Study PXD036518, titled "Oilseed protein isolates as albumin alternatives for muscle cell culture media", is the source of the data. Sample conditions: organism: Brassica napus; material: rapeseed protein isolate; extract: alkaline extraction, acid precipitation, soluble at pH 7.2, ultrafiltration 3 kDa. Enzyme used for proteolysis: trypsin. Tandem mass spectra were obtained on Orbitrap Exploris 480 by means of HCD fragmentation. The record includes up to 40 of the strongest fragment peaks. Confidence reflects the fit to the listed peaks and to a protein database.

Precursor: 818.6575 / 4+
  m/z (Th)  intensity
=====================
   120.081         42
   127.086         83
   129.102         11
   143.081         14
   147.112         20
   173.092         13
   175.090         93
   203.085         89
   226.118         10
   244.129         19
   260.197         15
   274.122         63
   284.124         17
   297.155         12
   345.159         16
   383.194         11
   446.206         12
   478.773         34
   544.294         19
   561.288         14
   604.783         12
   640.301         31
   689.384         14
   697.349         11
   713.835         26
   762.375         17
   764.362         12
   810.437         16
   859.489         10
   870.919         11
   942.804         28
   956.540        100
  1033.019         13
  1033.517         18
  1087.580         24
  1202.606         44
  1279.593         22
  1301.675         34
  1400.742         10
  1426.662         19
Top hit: AMAATPADVIEHPDAYAFVVDMPGIKGDEIK, confident, 99%
Chemical formula: C146H227N35O46S2; Theoretical neutral mass: 3270.5941 Da; Mass error: +2.1 ppm; Intensity explained: 75%; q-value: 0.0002; Observed mass: 3270.601 Da
Matched peaks:
- Imm-F, 120.081
- y1-H2O, 129.102
- AA internal, 143.081
- y1, 147.112
- AT internal, 173.092
- a2, 175.090
- b2, 203.085
- AAT-H2O internal, 226.118
- AAT internal, 244.129
- y2, 260.197
- b3, 274.122
- PAD internal, 284.124
- b4, 345.159
- PADV internal, 383.194
- b5, 446.206
- y9++, 478.773
- y10++, 544.294
- y5, 561.288
- y6, 689.384
- y8, 859.489
- y26+++, 942.804
- y9, 956.540
- y19++, 1033.019
- y19++ 13C, 1033.517
- y10, 1087.580
- y11, 1202.606
- y12, 1301.675
- y13, 1400.742